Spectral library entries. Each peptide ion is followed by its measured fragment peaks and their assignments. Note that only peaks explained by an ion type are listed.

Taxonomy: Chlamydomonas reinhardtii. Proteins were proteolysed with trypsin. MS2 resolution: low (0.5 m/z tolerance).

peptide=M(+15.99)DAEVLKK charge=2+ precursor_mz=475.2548
147.1	13	y1
263.1	11	b2
334.0	20	b3
344.1	19	y6++
388.3	16	y3
463.0	81	b4
463.9	12	b4 iso1
465.9	100	prec-H2O++
467.2	66	prec-NH3++
487.3	13	y4
562.1	33	b5
616.4	17	y5
687.4	30	y6
688.4	17	y6 iso1
802.4	12	y7
803.3	35	b7
Probability correct: 0.99

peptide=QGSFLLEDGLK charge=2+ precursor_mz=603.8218
317.2	2	y3
403.2	8	b4-NH3
404.1	1	b4-NH3 iso1
432.3	4	y4
516.2	11	b5-NH3
517.2	3	b5-NH3 iso1
533.3	1	b5
561.3	13	y5
562.3	3	y5 iso1
595.0	100	prec-H2O++
629.3	4	b6-NH3
630.4	1	b6-NH3 iso1
674.3	18	y6
675.2	6	y6 iso1
758.3	1	b7-NH3
787.5	6	y7
788.5	2	y7 iso1
934.5	2	y8
935.5	1	y8 iso1
1043.5	1	b10-NH3
Probability correct: 0.99

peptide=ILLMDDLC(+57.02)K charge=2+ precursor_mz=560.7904
199.2	20	a2
227.2	28	b2
340.2	10	b3
420.3	2	y3
443.4	2	a4
471.3	3	b4
504.4	4	y8++
535.3	4	y4
536.3	1	y4 iso1
551.5	29	prec-H2O++
650.3	17	y5
651.3	5	y5 iso1
781.4	34	y6
782.4	11	y6 iso1
894.5	100	y7
895.5	42	y7 iso1
974.5	3	b8
975.5	1	b8 iso1
1007.5	5	y8
1008.6	2	y8 iso1
Probability correct: 0.99